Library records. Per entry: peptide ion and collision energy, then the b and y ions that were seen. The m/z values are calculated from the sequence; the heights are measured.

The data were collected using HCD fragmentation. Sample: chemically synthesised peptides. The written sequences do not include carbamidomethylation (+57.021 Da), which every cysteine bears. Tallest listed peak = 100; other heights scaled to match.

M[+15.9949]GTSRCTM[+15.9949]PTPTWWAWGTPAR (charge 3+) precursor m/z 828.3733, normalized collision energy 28
[
MZ = 1328.653 intensity = 100 annotation = y(11)
MZ = 758.394 intensity = 60 annotation = y(7)
MZ = 687.357 intensity = 55 annotation = y(6)
MZ = 957.359 intensity = 54 annotation = b(8)
MZ = 944.474 intensity = 43 annotation = y(8)
MZ = 1155.459 intensity = 35 annotation = b(10)
MZ = 501.278 intensity = 32 annotation = y(5)
MZ = 1130.553 intensity = 22 annotation = y(9)
MZ = 664.830 intensity = 20 annotation = y(11)²⁺
MZ = 175.119 intensity = 17 annotation = y(1)
MZ = 578.233 intensity = 16 annotation = b(10)²⁺
MZ = 479.183 intensity = 16 annotation = b(8)²⁺
MZ = 1231.601 intensity = 15 annotation = y(10)
MZ = 343.209 intensity = 12 annotation = y(3)
MZ = 205.064 intensity = 8 annotation = b(2)
]

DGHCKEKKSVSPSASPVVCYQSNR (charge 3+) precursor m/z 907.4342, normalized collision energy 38
[
MZ = 1122.536 intensity = 100 annotation = y(9)
MZ = 926.415 intensity = 58 annotation = y(7)
MZ = 827.346 intensity = 48 annotation = y(6)
MZ = 310.115 intensity = 46 annotation = b(3)
MZ = 175.119 intensity = 34 annotation = y(1)
MZ = 1209.568 intensity = 27 annotation = y(10)
MZ = 470.145 intensity = 23 annotation = b(4)
MZ = 667.316 intensity = 16 annotation = y(5)
MZ = 1025.483 intensity = 14 annotation = y(8)
MZ = 727.283 intensity = 12 annotation = b(6)
MZ = 628.806 intensity = 12 annotation = b(11)²⁺
MZ = 376.194 intensity = 12 annotation = y(3)
MZ = 561.772 intensity = 12 annotation = y(9)²⁺
MZ = 598.240 intensity = 11 annotation = b(5)
MZ = 504.252 intensity = 10 annotation = y(4)
MZ = 855.378 intensity = 9 annotation = b(7)
MZ = 1280.605 intensity = 9 annotation = y(11)
]

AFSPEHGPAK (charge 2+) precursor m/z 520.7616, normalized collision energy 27
[
MZ = 411.709 intensity = 100 annotation = y(8)²⁺
MZ = 822.410 intensity = 78 annotation = y(8)
MZ = 735.378 intensity = 70 annotation = y(7)
MZ = 219.113 intensity = 43 annotation = b(2)
MZ = 368.193 intensity = 40 annotation = y(7)²⁺
MZ = 306.145 intensity = 22 annotation = b(3)
MZ = 147.113 intensity = 15 annotation = y(1)
MZ = 485.243 intensity = 15 annotation = y(9)²⁺
MZ = 509.283 intensity = 10 annotation = y(5)
MZ = 372.224 intensity = 9 annotation = y(4)
MZ = 403.198 intensity = 2 annotation = b(4)
]

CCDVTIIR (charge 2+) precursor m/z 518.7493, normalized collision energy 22
[
MZ = 716.430 intensity = 100 annotation = y(6)
MZ = 502.335 intensity = 68 annotation = y(4)
MZ = 321.069 intensity = 41 annotation = b(2)
MZ = 288.203 intensity = 30 annotation = y(2)
MZ = 601.403 intensity = 26 annotation = y(5)
MZ = 436.096 intensity = 22 annotation = b(3)
MZ = 876.461 intensity = 21 annotation = y(7)
MZ = 175.119 intensity = 21 annotation = y(1)
MZ = 535.164 intensity = 20 annotation = b(4)
MZ = 401.287 intensity = 12 annotation = y(3)
]

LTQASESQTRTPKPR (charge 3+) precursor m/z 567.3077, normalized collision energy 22
[
MZ = 743.392 intensity = 100 annotation = y(13)²⁺
MZ = 679.363 intensity = 71 annotation = y(12)²⁺
MZ = 643.844 intensity = 46 annotation = y(11)²⁺
MZ = 215.139 intensity = 27 annotation = b(2)
MZ = 793.916 intensity = 17 annotation = y(14)²⁺
MZ = 414.235 intensity = 10 annotation = b(4)
MZ = 600.328 intensity = 8 annotation = y(10)²⁺
MZ = 535.807 intensity = 7 annotation = y(9)²⁺
MZ = 343.198 intensity = 4 annotation = b(3)
MZ = 602.302 intensity = 3 annotation = b(11)²⁺
]

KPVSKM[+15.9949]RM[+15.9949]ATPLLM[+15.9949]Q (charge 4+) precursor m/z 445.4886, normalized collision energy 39
[
MZ = 147.076 intensity = 100 annotation = y(1)
MZ = 581.807 intensity = 25 annotation = b(10)²⁺
MZ = 294.112 intensity = 21 annotation = y(2)
MZ = 686.876 intensity = 19 annotation = b(12)²⁺
MZ = 325.223 intensity = 17 annotation = b(3)
MZ = 226.155 intensity = 16 annotation = b(2)
MZ = 420.558 intensity = 15 annotation = b(11)³⁺
MZ = 687.386 intensity = 14 annotation = b(6)
MZ = 388.207 intensity = 10 annotation = b(10)³⁺
MZ = 412.255 intensity = 9 annotation = b(4)
MZ = 630.334 intensity = 7 annotation = b(11)²⁺
MZ = 531.283 intensity = 5 annotation = b(9)²⁺
MZ = 422.247 intensity = 4 annotation = b(7)²⁺
MZ = 344.197 intensity = 4 annotation = b(6)²⁺
MZ = 617.333 intensity = 3 annotation = y(5)
MZ = 540.350 intensity = 2 annotation = b(5)
MZ = 407.196 intensity = 2 annotation = y(3)
MZ = 1162.607 intensity = 2 annotation = b(10)
]

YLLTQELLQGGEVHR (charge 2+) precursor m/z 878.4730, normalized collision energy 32
[
MZ = 277.155 intensity = 100 annotation = b(2)
MZ = 654.332 intensity = 97 annotation = y(6)
MZ = 782.390 intensity = 97 annotation = y(7)
MZ = 895.474 intensity = 95 annotation = y(8)
MZ = 1008.559 intensity = 75 annotation = y(9)
MZ = 1137.601 intensity = 70 annotation = y(10)
MZ = 1366.707 intensity = 57 annotation = y(12)
MZ = 1265.660 intensity = 50 annotation = y(11)
MZ = 175.119 intensity = 32 annotation = y(1)
MZ = 1479.791 intensity = 25 annotation = y(13)
MZ = 312.178 intensity = 25 annotation = y(2)
MZ = 411.246 intensity = 20 annotation = y(3)
MZ = 740.399 intensity = 20 annotation = y(13)²⁺
MZ = 390.239 intensity = 20 annotation = b(3)
MZ = 597.310 intensity = 18 annotation = y(5)
MZ = 748.388 intensity = 15 annotation = b(6)
MZ = 683.857 intensity = 14 annotation = y(12)²⁺
MZ = 861.472 intensity = 14 annotation = b(7)
MZ = 491.286 intensity = 11 annotation = b(4)
MZ = 540.289 intensity = 9 annotation = y(4)
MZ = 633.333 intensity = 6 annotation = y(11)²⁺
MZ = 619.345 intensity = 5 annotation = b(5)
MZ = 796.941 intensity = 4 annotation = y(14)²⁺
MZ = 1581.827 intensity = 3 annotation = b(14)
MZ = 974.556 intensity = 3 annotation = b(8)
MZ = 569.304 intensity = 2 annotation = y(10)²⁺
]

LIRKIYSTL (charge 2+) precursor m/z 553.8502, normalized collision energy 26
[
MZ = 497.308 intensity = 100 annotation = y(8)²⁺
MZ = 488.303 intensity = 86 annotation = b(8)²⁺
MZ = 233.150 intensity = 65 annotation = y(2)
MZ = 787.519 intensity = 54 annotation = b(6)
MZ = 624.456 intensity = 43 annotation = b(5)
MZ = 874.551 intensity = 34 annotation = b(7)
MZ = 437.779 intensity = 32 annotation = b(7)²⁺
MZ = 132.102 intensity = 18 annotation = y(1)
MZ = 320.182 intensity = 17 annotation = y(3)
MZ = 511.371 intensity = 15 annotation = b(4)
MZ = 483.245 intensity = 13 annotation = y(4)
MZ = 394.263 intensity = 13 annotation = b(6)²⁺
MZ = 880.525 intensity = 12 annotation = y(7)
MZ = 383.277 intensity = 10 annotation = b(3)
]

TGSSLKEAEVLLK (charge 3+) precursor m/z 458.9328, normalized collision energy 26
[
MZ = 637.372 intensity = 100 annotation = y(12)²⁺
MZ = 608.861 intensity = 89 annotation = y(11)²⁺
MZ = 159.076 intensity = 32 annotation = b(2)
MZ = 565.345 intensity = 22 annotation = y(10)²⁺
MZ = 147.113 intensity = 15 annotation = y(1)
MZ = 472.349 intensity = 12 annotation = y(4)
MZ = 465.287 intensity = 11 annotation = y(8)²⁺
MZ = 260.197 intensity = 11 annotation = y(2)
MZ = 373.281 intensity = 10 annotation = y(3)
MZ = 801.472 intensity = 10 annotation = y(7)
MZ = 672.429 intensity = 9 annotation = y(6)
MZ = 521.829 intensity = 8 annotation = y(9)²⁺
MZ = 601.392 intensity = 8 annotation = y(5)
MZ = 246.108 intensity = 4 annotation = b(3)
MZ = 929.567 intensity = 4 annotation = y(8)
MZ = 903.442 intensity = 3 annotation = b(9)
MZ = 452.225 intensity = 2 annotation = b(9)²⁺
MZ = 1002.510 intensity = 2 annotation = b(10)
MZ = 703.362 intensity = 2 annotation = b(7)
MZ = 446.225 intensity = 2 annotation = b(5)
MZ = 352.185 intensity = 2 annotation = b(7)²⁺
MZ = 501.759 intensity = 2 annotation = b(10)²⁺
MZ = 236.678 intensity = 2 annotation = y(4)²⁺
MZ = 774.399 intensity = 2 annotation = b(8)
MZ = 333.140 intensity = 1 annotation = b(4)
MZ = 558.301 intensity = 1 annotation = b(11)²⁺
MZ = 336.718 intensity = 1 annotation = y(6)²⁺
MZ = 187.144 intensity = 1 annotation = y(3)²⁺
]

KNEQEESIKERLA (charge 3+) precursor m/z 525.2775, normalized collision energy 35
[
MZ = 616.378 intensity = 100 annotation = y(5)
MZ = 488.283 intensity = 79 annotation = y(4)
MZ = 723.365 intensity = 69 annotation = y(12)²⁺
MZ = 308.692 intensity = 34 annotation = y(5)²⁺
MZ = 408.751 intensity = 33 annotation = y(7)²⁺
MZ = 816.494 intensity = 28 annotation = y(7)
MZ = 359.240 intensity = 26 annotation = y(3)
MZ = 666.344 intensity = 26 annotation = y(11)²⁺
MZ = 473.272 intensity = 22 annotation = y(8)²⁺
MZ = 601.822 intensity = 17 annotation = y(10)²⁺
MZ = 729.462 intensity = 17 annotation = y(6)
MZ = 629.289 intensity = 16 annotation = b(5)
MZ = 365.235 intensity = 15 annotation = y(6)²⁺
MZ = 945.536 intensity = 14 annotation = y(8)
MZ = 1074.579 intensity = 12 annotation = y(9)
MZ = 845.364 intensity = 11 annotation = b(7)
MZ = 537.793 intensity = 10 annotation = y(9)²⁺
MZ = 243.145 intensity = 9 annotation = b(2)
MZ = 758.332 intensity = 8 annotation = b(6)
MZ = 500.246 intensity = 8 annotation = b(4)
MZ = 203.139 intensity = 5 annotation = y(2)
MZ = 372.188 intensity = 5 annotation = b(3)
MZ = 423.185 intensity = 4 annotation = b(7)²⁺
MZ = 1202.638 intensity = 3 annotation = y(10)
MZ = 315.148 intensity = 3 annotation = b(5)²⁺
MZ = 958.448 intensity = 3 annotation = b(8)
MZ = 686.347 intensity = 2 annotation = b(11)²⁺
MZ = 379.669 intensity = 2 annotation = b(6)²⁺
MZ = 608.296 intensity = 1 annotation = b(10)²⁺
MZ = 250.627 intensity = 1 annotation = b(4)²⁺
]